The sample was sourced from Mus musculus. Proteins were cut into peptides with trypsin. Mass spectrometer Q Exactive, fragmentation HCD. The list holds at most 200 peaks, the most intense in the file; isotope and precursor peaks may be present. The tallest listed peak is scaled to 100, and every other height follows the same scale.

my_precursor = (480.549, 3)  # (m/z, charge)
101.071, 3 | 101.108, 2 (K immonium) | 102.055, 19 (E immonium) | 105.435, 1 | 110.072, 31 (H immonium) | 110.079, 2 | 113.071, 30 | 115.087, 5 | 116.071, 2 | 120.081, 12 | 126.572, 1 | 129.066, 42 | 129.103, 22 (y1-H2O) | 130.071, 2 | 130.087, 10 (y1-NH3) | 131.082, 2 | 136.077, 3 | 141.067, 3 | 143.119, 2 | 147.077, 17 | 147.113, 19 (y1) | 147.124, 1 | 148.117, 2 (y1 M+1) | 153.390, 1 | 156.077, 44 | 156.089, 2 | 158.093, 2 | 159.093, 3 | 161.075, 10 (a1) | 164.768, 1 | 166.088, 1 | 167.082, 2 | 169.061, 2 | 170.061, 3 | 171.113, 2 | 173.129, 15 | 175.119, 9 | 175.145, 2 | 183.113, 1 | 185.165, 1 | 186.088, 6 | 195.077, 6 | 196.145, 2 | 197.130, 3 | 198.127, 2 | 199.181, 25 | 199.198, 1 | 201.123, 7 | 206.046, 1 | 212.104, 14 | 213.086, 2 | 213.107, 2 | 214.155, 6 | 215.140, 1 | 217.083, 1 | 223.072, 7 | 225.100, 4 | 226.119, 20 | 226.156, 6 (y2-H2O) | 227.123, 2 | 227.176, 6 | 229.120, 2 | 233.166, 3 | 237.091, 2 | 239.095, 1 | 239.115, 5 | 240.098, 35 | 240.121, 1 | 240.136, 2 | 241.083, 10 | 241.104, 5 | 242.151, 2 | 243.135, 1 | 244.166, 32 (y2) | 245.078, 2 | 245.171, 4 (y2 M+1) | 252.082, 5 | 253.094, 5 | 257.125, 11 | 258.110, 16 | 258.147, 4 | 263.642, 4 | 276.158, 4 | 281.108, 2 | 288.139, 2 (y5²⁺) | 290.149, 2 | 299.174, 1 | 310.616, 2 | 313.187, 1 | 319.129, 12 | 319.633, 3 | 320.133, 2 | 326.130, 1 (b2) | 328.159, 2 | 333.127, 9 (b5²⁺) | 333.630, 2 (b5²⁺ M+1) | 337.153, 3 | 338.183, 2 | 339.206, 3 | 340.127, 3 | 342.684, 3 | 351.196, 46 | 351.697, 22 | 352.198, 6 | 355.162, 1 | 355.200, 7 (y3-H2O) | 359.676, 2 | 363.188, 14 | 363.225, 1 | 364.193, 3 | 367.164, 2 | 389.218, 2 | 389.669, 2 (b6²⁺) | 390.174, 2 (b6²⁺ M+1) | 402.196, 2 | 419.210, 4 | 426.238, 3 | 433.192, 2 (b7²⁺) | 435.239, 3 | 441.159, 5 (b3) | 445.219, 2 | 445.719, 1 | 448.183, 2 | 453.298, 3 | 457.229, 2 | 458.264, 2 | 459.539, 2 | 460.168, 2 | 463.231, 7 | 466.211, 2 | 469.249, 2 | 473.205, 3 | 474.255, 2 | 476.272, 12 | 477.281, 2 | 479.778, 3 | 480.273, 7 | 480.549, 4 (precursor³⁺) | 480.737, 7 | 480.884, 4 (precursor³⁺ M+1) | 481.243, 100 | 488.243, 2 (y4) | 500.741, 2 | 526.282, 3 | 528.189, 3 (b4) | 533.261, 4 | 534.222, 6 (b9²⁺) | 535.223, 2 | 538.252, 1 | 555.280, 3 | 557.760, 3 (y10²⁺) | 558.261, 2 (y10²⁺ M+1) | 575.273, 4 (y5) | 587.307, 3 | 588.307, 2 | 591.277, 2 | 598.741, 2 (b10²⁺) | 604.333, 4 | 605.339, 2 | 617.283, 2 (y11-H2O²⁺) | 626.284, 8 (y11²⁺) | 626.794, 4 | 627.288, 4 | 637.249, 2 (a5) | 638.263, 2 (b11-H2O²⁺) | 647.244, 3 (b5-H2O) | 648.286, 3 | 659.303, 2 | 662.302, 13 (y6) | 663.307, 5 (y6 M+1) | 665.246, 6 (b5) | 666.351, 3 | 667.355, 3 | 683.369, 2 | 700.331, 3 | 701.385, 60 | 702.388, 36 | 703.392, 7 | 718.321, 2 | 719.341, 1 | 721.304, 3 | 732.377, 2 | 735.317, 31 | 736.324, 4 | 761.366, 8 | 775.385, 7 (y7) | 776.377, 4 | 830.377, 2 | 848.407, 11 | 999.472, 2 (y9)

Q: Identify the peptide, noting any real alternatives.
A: [+57.0215]-MHDSHLSSDEPK (0.85); or MH[+57.0215]DSHLSSDEPK (0.05)
Too few site-determining ions to place the modification firmly.